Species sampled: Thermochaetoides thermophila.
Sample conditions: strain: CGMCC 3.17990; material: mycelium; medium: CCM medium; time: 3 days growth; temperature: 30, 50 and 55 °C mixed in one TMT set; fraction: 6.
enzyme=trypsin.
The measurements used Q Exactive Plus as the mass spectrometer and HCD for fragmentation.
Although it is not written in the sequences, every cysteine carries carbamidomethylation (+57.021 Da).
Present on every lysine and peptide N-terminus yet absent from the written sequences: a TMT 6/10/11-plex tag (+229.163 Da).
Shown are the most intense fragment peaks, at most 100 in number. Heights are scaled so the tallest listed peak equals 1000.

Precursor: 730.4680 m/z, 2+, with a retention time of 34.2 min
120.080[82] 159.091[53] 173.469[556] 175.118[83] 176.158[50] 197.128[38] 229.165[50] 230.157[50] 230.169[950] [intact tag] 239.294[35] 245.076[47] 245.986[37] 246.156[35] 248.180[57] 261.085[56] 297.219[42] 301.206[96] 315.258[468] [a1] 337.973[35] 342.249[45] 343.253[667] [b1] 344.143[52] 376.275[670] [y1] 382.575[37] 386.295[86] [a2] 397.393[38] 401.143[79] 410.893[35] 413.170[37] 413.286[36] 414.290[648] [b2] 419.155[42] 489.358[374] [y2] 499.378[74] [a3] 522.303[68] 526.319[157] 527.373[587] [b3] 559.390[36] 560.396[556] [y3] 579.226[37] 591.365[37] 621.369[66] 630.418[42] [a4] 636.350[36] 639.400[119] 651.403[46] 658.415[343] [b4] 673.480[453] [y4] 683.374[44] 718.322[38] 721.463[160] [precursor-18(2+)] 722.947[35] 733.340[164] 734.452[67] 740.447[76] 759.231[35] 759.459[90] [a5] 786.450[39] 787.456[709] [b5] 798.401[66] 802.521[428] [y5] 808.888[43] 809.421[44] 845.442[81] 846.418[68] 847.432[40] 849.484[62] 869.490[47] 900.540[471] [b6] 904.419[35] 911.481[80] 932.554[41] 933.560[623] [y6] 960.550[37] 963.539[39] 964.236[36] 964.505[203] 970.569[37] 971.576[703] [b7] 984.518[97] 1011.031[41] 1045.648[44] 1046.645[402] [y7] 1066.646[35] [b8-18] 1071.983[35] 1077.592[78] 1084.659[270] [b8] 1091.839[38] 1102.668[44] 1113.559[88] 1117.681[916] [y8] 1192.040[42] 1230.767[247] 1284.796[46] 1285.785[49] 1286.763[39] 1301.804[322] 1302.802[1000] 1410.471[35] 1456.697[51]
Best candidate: IALMELALK 0.99
Elemental formula: C62[13C]8H124N12[15N]2O16S | Calculated mass: 1458.9250 Da | Precursor error: -2.4 ppm | Intensity explained: 64% | Bond coverage: 8 of 8 | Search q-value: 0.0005 | Protein match: Phosphatidylinositol transfer protein SFH5 (CTHT_0000520, G0RXV4) | Neutral mass: 1458.921 Da | Order not fixed by the main ion series: none